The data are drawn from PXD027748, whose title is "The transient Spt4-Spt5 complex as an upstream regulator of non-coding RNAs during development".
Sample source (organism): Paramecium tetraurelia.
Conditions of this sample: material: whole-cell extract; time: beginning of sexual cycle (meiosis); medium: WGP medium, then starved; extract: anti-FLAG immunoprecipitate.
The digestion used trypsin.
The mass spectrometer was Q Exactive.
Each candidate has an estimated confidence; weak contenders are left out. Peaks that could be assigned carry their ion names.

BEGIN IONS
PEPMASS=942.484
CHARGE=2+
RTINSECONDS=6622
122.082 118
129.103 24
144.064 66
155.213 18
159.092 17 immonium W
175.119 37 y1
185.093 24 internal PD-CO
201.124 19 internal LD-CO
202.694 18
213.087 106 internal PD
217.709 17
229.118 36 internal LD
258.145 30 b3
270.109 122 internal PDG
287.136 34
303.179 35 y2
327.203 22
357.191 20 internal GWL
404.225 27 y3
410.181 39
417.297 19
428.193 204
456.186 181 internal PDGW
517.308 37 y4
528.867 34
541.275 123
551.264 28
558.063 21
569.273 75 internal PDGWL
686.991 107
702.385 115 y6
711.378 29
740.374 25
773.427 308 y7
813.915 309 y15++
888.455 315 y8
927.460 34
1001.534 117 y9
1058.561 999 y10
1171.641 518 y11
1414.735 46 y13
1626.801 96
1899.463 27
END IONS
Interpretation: SGIPDGWLGLDAGQLTQR - 0.99
Mods: none | Chemical formula: C82H130N24O27 | Monoisotopic mass: 1882.9537 Da | Explained intensity: 76% | Cleavages seen: 12 of 17 | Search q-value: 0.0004 | Measured neutral mass: 1882.953 Da